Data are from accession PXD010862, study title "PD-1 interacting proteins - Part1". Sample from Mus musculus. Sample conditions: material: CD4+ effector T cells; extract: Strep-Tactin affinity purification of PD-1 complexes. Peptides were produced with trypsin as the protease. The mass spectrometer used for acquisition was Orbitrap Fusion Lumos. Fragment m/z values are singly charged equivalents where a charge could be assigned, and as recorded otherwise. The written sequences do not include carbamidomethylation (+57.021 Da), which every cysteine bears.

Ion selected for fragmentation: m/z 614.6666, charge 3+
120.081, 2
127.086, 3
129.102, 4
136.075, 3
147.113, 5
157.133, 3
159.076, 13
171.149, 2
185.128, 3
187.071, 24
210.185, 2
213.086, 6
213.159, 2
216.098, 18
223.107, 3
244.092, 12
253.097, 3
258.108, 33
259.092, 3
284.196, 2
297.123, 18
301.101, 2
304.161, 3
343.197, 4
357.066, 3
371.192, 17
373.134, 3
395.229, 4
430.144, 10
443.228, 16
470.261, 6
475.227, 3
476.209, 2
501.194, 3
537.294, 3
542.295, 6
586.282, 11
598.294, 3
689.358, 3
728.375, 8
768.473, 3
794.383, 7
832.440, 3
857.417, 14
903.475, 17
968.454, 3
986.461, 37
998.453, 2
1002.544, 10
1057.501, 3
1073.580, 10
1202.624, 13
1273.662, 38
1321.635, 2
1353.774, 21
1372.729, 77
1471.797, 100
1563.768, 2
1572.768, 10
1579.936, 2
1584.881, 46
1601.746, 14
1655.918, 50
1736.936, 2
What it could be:
1) DAALVVAEAVADKAELEK - 0.99
PTMs: none; Chemical formula: C80H136N20O29; Error: -0.1 ppm; Organism: Mus musculus; Measured neutral mass: 1840.978 Da
Fragment assignments: 147.113 y1 | 832.440 y7 | 903.475 y8 | 1002.544 y9 | 1073.580 y10 | 537.294 y10++ | 1202.624 y11 | 1273.662 y12 | 1372.729 y13 | 1471.797 y14 | 1584.881 y15 | 1655.918 y16 | 187.071 b2 | 258.108 b3 | 371.192 b4 | 470.261 b5 | 129.102 y1-H2O | 159.076 a2 | 343.197 a4 | 157.133 int AL-CO | 185.128 int AL | 213.159 int LV | 284.196 int ALV